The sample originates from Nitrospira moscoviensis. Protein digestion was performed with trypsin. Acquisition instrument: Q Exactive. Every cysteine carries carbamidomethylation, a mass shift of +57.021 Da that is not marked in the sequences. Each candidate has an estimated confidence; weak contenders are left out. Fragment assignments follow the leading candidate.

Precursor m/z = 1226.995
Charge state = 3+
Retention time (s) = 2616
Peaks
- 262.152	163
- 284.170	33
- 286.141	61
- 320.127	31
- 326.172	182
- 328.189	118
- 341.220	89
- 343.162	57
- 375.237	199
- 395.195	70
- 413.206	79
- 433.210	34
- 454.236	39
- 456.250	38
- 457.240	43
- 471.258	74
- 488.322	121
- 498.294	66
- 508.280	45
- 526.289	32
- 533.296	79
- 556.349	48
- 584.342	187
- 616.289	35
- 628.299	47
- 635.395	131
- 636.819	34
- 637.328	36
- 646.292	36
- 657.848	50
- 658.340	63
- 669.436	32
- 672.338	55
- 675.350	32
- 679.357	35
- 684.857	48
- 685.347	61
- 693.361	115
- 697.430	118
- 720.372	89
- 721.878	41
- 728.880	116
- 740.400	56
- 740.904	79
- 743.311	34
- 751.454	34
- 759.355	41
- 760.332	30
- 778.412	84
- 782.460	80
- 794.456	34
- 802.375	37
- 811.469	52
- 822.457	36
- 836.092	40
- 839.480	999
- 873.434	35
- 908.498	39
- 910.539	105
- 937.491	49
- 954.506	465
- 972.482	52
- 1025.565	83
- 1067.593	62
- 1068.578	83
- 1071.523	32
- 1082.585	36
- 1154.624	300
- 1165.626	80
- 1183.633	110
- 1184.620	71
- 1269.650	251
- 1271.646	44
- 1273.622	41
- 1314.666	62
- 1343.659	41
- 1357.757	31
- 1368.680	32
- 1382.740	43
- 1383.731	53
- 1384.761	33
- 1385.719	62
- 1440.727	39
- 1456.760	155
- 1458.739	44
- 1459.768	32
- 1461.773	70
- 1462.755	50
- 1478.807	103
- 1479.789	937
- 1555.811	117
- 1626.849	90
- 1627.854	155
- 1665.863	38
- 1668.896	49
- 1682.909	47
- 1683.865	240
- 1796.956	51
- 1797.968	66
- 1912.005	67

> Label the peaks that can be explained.
262.152 → y_2 +SR
375.237 → y_3 +L
488.322 → y_4 +I
635.395 → y_5 +F
782.460 → y_6 +F
839.480 → y_7 +G
954.506 → y_8 +N(+0.98)
1067.593 → y_9 +L
1154.624 → y_10 +S
1269.650 → y_11 +D
1382.740 → y_12 +I
1479.789 → y_13 +P
740.400 → y_13(2+)
1626.849 → y_14 +F
1683.865 → y_15 +G
1796.956 → y_16 +L
1912.005 → y_17 +D
471.258 → b_4
584.342 → b_5 +I
697.430 → b_6 +L
811.469 → b_7 +N
910.539 → b_8 +V
1025.565 → b_9 +D
1082.585 → b_10 +G
1183.633 → b_11 +T
1314.666 → b_12 +M
657.848 → b_12(2+)
1385.719 → b_13 +A
693.361 → b_13(2+)
1456.760 → b_14 +A
728.880 → b_14(2+)
1555.811 → b_15 +V
778.412 → b_15(2+)
1668.896 → b_16 +L
822.457 → y_7-NH3
937.491 → y_8-NH3
1461.773 → y_13-H2O
1462.755 → y_13-NH3
1665.863 → y_15-H2O
454.236 → b_4-NH3
1165.626 → b_11-H2O
1368.680 → b_13-NH3
684.857 → b_13-NH3(2+)
720.372 → b_14-NH3(2+)
1440.727 → b_28-NH3(2+)
556.349 → a_5
669.436 → a_6
286.141 → int. DLG
320.127 → int. N(+0.98)GF
326.172 → int. PID
328.189 → int. LVD
341.220 → int. NLI
343.162 → int. DNL
413.206 → int. PIDS
433.210 → int. DLGF
456.250 → int. DNLI
526.289 → int. PIDSL
740.904 → y_13(2+) iso1
1627.854 → y_14 iso1
1797.968 → y_16 iso1

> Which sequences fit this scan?
KDNLILNVDGTMAAVLVDLGFPIDSLN(+0.98)GFFILSR (0.99)

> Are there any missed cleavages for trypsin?
1 missed: after K1.

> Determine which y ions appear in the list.
y2, y3, y4, y5, y6, y7, y8, y9, y10, y11, y12, y13, y14, y15, y16 and y17.